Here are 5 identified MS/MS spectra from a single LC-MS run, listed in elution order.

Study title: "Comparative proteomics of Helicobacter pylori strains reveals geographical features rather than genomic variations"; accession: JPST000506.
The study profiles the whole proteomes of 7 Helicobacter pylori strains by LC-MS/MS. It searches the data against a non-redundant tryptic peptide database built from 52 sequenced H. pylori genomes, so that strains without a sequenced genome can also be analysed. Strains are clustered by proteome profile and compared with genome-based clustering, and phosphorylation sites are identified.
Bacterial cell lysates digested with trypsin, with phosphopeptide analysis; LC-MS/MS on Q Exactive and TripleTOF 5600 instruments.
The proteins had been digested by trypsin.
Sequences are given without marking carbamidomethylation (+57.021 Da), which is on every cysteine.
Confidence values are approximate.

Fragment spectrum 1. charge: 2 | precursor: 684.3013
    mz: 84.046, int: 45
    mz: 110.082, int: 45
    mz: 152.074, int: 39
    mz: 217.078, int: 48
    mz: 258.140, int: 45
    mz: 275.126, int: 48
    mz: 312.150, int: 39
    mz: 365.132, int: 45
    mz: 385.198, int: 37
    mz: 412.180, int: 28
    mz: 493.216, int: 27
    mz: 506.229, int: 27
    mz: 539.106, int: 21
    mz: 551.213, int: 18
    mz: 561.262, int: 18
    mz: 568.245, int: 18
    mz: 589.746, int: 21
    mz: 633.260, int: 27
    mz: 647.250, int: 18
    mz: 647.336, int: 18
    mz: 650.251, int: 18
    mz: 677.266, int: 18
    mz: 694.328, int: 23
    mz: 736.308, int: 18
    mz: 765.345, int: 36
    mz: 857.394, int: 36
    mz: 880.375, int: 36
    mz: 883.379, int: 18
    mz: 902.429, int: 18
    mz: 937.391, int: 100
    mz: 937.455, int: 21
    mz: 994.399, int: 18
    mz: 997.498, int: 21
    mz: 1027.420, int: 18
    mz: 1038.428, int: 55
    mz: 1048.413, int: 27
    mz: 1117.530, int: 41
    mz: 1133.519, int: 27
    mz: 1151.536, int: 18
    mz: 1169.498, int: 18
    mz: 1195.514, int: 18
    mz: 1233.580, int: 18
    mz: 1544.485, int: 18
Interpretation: DTLTGDTLCDEK (prob. 99%)
Mods: only the fixed ones; Organism: Helicobacter pylori
Peak annotations:
    mz: 84.046, int: 45 imm(E-H2O)
    mz: 110.082, int: 45 ?
    mz: 152.074, int: 39 ?
    mz: 217.078, int: 48 b2
    mz: 258.140, int: 45 y2-H2O
    mz: 275.126, int: 48 ?
    mz: 312.150, int: 39 b3-H2O
    mz: 365.132, int: 45 ?
    mz: 385.198, int: 37 ?
    mz: 412.180, int: 28 ?
    mz: 493.216, int: 27 ?
    mz: 506.229, int: 27 ?
    mz: 539.106, int: 21 ?
    mz: 551.213, int: 18 y4
    mz: 561.262, int: 18 ?
    mz: 568.245, int: 18 ?
    mz: 589.746, int: 21 ?
    mz: 633.260, int: 27 ?
    mz: 647.250, int: 18 y5-NH3
    mz: 647.336, int: 18 ?
    mz: 650.251, int: 18 ?
    mz: 677.266, int: 18 ?
    mz: 694.328, int: 23 ?
    mz: 736.308, int: 18 ?
    mz: 765.345, int: 36 y6
    mz: 857.394, int: 36 ?
    mz: 880.375, int: 36 y7
    mz: 883.379, int: 18 ?
    mz: 902.429, int: 18 ?
    mz: 937.391, int: 100 y8
    mz: 937.455, int: 21 ?
    mz: 994.399, int: 18 ?
    mz: 997.498, int: 21 ?
    mz: 1027.420, int: 18 ?
    mz: 1038.428, int: 55 y9
    mz: 1048.413, int: 27 ?
    mz: 1117.530, int: 41 ?
    mz: 1133.519, int: 27 y10-H2O
    mz: 1151.536, int: 18 y10
    mz: 1169.498, int: 18 ?
    mz: 1195.514, int: 18 ?
    mz: 1233.580, int: 18 ?
    mz: 1544.485, int: 18 ?

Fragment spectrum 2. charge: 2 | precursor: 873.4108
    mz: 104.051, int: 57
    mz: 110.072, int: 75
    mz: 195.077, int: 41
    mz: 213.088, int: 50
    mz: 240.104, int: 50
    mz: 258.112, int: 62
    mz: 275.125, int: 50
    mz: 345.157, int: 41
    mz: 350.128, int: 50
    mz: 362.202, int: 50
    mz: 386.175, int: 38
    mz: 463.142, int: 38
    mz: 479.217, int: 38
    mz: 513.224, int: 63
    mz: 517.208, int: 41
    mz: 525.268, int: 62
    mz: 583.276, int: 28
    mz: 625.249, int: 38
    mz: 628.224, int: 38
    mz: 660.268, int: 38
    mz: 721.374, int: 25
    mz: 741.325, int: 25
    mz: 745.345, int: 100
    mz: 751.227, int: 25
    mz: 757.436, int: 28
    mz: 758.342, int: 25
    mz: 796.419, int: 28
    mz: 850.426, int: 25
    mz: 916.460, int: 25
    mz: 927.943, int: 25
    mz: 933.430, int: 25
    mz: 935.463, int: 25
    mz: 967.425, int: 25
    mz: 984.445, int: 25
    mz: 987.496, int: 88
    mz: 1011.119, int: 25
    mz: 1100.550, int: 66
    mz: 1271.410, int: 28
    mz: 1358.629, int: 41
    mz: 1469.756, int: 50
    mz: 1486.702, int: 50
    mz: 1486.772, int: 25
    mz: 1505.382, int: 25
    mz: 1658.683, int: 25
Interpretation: MQQEEIIEGYYGASK (prob. 99%)
Mods: none; Organism: Helicobacter pylori
Peak annotations:
    mz: 104.051, int: 57 imm(M)
    mz: 110.072, int: 75 ?
    mz: 195.077, int: 41 ?
    mz: 213.088, int: 50 ?
    mz: 240.104, int: 50 ?
    mz: 258.112, int: 62 ?
    mz: 275.125, int: 50 ?
    mz: 345.157, int: 41 ?
    mz: 350.128, int: 50 internal EGY
    mz: 362.202, int: 50 y4
    mz: 386.175, int: 38 ?
    mz: 463.142, int: 38 ?
    mz: 479.217, int: 38 ?
    mz: 513.224, int: 63 ?
    mz: 517.208, int: 41 b4
    mz: 525.268, int: 62 y5
    mz: 583.276, int: 28 ?
    mz: 625.249, int: 38 ?
    mz: 628.224, int: 38 b5-H2O
    mz: 660.268, int: 38 ?
    mz: 721.374, int: 25 ?
    mz: 741.325, int: 25 b6-H2O
    mz: 745.345, int: 100 y7
    mz: 751.227, int: 25 ?
    mz: 757.436, int: 28 ?
    mz: 758.342, int: 25 ?
    mz: 796.419, int: 28 ?
    mz: 850.426, int: 25 ?
    mz: 916.460, int: 25 ?
    mz: 927.943, int: 25 ?
    mz: 933.430, int: 25 ?
    mz: 935.463, int: 25 ?
    mz: 967.425, int: 25 ?
    mz: 984.445, int: 25 b8-NH3
    mz: 987.496, int: 88 y9
    mz: 1011.119, int: 25 ?
    mz: 1100.550, int: 66 y10
    mz: 1271.410, int: 28 ?
    mz: 1358.629, int: 41 y12
    mz: 1469.756, int: 50 ?
    mz: 1486.702, int: 50 y13
    mz: 1486.772, int: 25 ?
    mz: 1505.382, int: 25 ?
    mz: 1658.683, int: 25 ?

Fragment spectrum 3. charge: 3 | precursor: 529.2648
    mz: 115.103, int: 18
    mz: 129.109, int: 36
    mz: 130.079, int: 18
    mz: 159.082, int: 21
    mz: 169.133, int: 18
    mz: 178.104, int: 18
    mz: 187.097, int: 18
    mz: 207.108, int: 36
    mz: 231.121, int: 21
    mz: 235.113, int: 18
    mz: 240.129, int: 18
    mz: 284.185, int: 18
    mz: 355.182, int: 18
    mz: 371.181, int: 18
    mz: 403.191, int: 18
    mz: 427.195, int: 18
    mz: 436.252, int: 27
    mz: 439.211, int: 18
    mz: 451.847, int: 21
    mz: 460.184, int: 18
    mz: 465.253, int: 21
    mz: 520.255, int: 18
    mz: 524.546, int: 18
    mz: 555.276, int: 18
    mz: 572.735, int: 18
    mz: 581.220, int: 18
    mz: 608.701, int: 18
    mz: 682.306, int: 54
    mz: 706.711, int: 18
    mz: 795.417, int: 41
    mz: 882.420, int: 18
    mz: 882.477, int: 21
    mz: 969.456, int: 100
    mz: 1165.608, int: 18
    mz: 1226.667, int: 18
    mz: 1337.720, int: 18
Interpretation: AYSVPVSSLENYEK (prob. 99%)
Mods: none
Peak annotations:
    mz: 115.103, int: 18 ?
    mz: 129.109, int: 36 ?
    mz: 130.079, int: 18 ?
    mz: 159.082, int: 21 ?
    mz: 169.133, int: 18 ?
    mz: 178.104, int: 18 ?
    mz: 187.097, int: 18 ?
    mz: 207.108, int: 36 a2
    mz: 231.121, int: 21 ?
    mz: 235.113, int: 18 b2
    mz: 240.129, int: 18 ?
    mz: 284.185, int: 18 ?
    mz: 355.182, int: 18 ?
    mz: 371.181, int: 18 ?
    mz: 403.191, int: 18 b4-H2O
    mz: 427.195, int: 18 ?
    mz: 436.252, int: 27 ?
    mz: 439.211, int: 18 y3
    mz: 451.847, int: 21 ?
    mz: 460.184, int: 18 ?
    mz: 465.253, int: 21 ?
    mz: 520.255, int: 18 ?
    mz: 524.546, int: 18 ?
    mz: 555.276, int: 18 ?
    mz: 572.735, int: 18 ?
    mz: 581.220, int: 18 ?
    mz: 608.701, int: 18 ?
    mz: 682.306, int: 54 y5
    mz: 706.711, int: 18 ?
    mz: 795.417, int: 41 y6
    mz: 882.420, int: 18 y7
    mz: 882.477, int: 21 ?
    mz: 969.456, int: 100 y8
    mz: 1165.608, int: 18 y10
    mz: 1226.667, int: 18 ?
    mz: 1337.720, int: 18 ?

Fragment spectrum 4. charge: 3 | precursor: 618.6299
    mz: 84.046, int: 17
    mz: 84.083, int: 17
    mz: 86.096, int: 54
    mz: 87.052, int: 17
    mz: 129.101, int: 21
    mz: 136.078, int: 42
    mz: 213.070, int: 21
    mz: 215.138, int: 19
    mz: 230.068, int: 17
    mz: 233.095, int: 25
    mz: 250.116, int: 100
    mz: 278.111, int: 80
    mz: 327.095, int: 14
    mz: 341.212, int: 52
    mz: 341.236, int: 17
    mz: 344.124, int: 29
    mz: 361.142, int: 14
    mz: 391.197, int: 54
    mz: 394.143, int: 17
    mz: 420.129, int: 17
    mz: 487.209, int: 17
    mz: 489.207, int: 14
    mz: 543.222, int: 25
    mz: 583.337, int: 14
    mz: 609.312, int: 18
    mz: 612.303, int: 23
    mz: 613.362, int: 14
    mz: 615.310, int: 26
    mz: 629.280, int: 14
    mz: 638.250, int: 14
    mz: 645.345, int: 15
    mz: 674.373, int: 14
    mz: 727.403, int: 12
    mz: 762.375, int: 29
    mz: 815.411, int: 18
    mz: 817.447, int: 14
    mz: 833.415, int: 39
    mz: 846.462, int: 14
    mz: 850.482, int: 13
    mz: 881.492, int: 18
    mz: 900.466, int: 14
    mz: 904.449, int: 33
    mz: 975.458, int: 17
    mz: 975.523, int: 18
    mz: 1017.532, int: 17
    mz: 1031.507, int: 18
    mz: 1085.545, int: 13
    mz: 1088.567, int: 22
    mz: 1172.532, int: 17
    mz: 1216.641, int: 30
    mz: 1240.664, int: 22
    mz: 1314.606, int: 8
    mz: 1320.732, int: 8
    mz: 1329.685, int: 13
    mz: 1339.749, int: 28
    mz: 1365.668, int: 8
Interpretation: NYIAFKLDEEAAQNNN (prob. 90%)
Mods: none
Peak annotations:
    mz: 84.046, int: 17 imm(E-H2O)
    mz: 84.083, int: 17 imm(K-NH3)
    mz: 86.096, int: 54 imm(L/I)
    mz: 87.052, int: 17 a1
    mz: 129.101, int: 21 ?
    mz: 136.078, int: 42 imm(Y)
    mz: 213.070, int: 21 ?
    mz: 215.138, int: 19 ?
    mz: 230.068, int: 17 ?
    mz: 233.095, int: 25 ?
    mz: 250.116, int: 100 a2
    mz: 278.111, int: 80 b2
    mz: 327.095, int: 14 ?
    mz: 341.212, int: 52 ?
    mz: 341.236, int: 17 ?
    mz: 344.124, int: 29 y3-NH3
    mz: 361.142, int: 14 y3
    mz: 391.197, int: 54 b3
    mz: 394.143, int: 17 ?
    mz: 420.129, int: 17 ?
    mz: 487.209, int: 17 internal LDEE
    mz: 489.207, int: 14 y4
    mz: 543.222, int: 25 y5-NH3
    mz: 583.337, int: 14 ?
    mz: 609.312, int: 18 b5
    mz: 612.303, int: 23 b10 2+
    mz: 613.362, int: 14 ?
    mz: 615.310, int: 26 ?
    mz: 629.280, int: 14 ?
    mz: 638.250, int: 14 ?
    mz: 645.345, int: 15 ?
    mz: 674.373, int: 14 ?
    mz: 727.403, int: 12 ?
    mz: 762.375, int: 29 ?
    mz: 815.411, int: 18 ?
    mz: 817.447, int: 14 ?
    mz: 833.415, int: 39 ?
    mz: 846.462, int: 14 ?
    mz: 850.482, int: 13 b7
    mz: 881.492, int: 18 ?
    mz: 900.466, int: 14 ?
    mz: 904.449, int: 33 ?
    mz: 975.458, int: 17 ?
    mz: 975.523, int: 18 ?
    mz: 1017.532, int: 17 ?
    mz: 1031.507, int: 18 ?
    mz: 1085.545, int: 13 ?
    mz: 1088.567, int: 22 ?
    mz: 1172.532, int: 17 ?
    mz: 1216.641, int: 30 ?
    mz: 1240.664, int: 22 ?
    mz: 1314.606, int: 8 ?
    mz: 1320.732, int: 8 ?
    mz: 1329.685, int: 13 ?
    mz: 1339.749, int: 28 ?
    mz: 1365.668, int: 8 b12

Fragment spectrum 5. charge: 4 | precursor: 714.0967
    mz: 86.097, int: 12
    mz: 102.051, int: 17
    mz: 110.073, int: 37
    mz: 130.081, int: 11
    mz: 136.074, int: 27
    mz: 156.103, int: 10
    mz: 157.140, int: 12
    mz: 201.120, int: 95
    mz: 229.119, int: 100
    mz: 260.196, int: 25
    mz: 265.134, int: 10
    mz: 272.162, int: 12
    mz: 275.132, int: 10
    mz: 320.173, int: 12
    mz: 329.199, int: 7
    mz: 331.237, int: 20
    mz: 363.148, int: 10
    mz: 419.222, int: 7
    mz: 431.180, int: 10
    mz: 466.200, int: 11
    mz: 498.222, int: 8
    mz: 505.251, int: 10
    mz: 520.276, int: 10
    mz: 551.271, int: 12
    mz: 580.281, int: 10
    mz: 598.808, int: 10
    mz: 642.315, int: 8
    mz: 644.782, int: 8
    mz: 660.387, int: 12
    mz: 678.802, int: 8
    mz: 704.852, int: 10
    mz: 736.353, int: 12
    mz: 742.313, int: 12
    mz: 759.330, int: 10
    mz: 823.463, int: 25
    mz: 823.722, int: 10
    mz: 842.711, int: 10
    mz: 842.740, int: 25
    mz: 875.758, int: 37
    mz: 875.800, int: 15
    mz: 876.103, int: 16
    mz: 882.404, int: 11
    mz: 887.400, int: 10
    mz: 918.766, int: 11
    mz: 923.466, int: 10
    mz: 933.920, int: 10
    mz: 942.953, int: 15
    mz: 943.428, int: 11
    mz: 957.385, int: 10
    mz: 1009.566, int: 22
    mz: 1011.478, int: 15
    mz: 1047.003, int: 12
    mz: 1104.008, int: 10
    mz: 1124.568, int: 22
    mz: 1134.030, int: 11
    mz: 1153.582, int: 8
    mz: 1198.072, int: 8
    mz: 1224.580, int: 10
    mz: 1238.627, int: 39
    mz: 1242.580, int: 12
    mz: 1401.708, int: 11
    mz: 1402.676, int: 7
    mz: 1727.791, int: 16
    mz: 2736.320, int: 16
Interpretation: VEVGYVNAHGTSTHYNDWYESIALK (prob. 99%)
Mods: none
Peak annotations:
    mz: 86.097, int: 12 imm(L/I)
    mz: 102.051, int: 17 ?
    mz: 110.073, int: 37 imm(H)
    mz: 130.081, int: 11 ?
    mz: 136.074, int: 27 imm(Y)
    mz: 156.103, int: 10 ?
    mz: 157.140, int: 12 ?
    mz: 201.120, int: 95 a2
    mz: 229.119, int: 100 b2
    mz: 260.196, int: 25 y2
    mz: 265.134, int: 10 ?
    mz: 272.162, int: 12 internal SIA
    mz: 275.132, int: 10 ?
    mz: 320.173, int: 12 ?
    mz: 329.199, int: 7 ?
    mz: 331.237, int: 20 y3
    mz: 363.148, int: 10 ?
    mz: 419.222, int: 7 ?
    mz: 431.180, int: 10 ?
    mz: 466.200, int: 11 ?
    mz: 498.222, int: 8 ?
    mz: 505.251, int: 10 b10-NH3 2+
    mz: 520.276, int: 10 ?
    mz: 551.271, int: 12 ?
    mz: 580.281, int: 10 ?
    mz: 598.808, int: 10 b12-H2O 2+
    mz: 642.315, int: 8 ?
    mz: 644.782, int: 8 ?
    mz: 660.387, int: 12 y6
    mz: 678.802, int: 8 ?
    mz: 704.852, int: 10 ?
    mz: 736.353, int: 12 y19 3+
    mz: 742.313, int: 12 ?
    mz: 759.330, int: 10 ?
    mz: 823.463, int: 25 y7
    mz: 823.722, int: 10 y21 3+
    mz: 842.711, int: 10 ?
    mz: 842.740, int: 25 y22 3+
    mz: 875.758, int: 37 y23 3+
    mz: 875.800, int: 15 ?
    mz: 876.103, int: 16 y23 3+ isotope
    mz: 882.404, int: 11 ?
    mz: 887.400, int: 10 ?
    mz: 918.766, int: 11 y24 3+
    mz: 923.466, int: 10 ?
    mz: 933.920, int: 10 y16-H2O 2+
    mz: 942.953, int: 15 y16 2+
    mz: 943.428, int: 11 ?
    mz: 957.385, int: 10 ?
    mz: 1009.566, int: 22 y8
    mz: 1011.478, int: 15 y17 2+
    mz: 1047.003, int: 12 y18 2+
    mz: 1104.008, int: 10 y19 2+
    mz: 1124.568, int: 22 y9
    mz: 1134.030, int: 11 ?
    mz: 1153.582, int: 8 y20 2+
    mz: 1198.072, int: 8 ?
    mz: 1224.580, int: 10 ?
    mz: 1238.627, int: 39 y10
    mz: 1242.580, int: 12 ?
    mz: 1401.708, int: 11 y11
    mz: 1402.676, int: 7 ?
    mz: 1727.791, int: 16 ?
    mz: 2736.320, int: 16 y24-H2O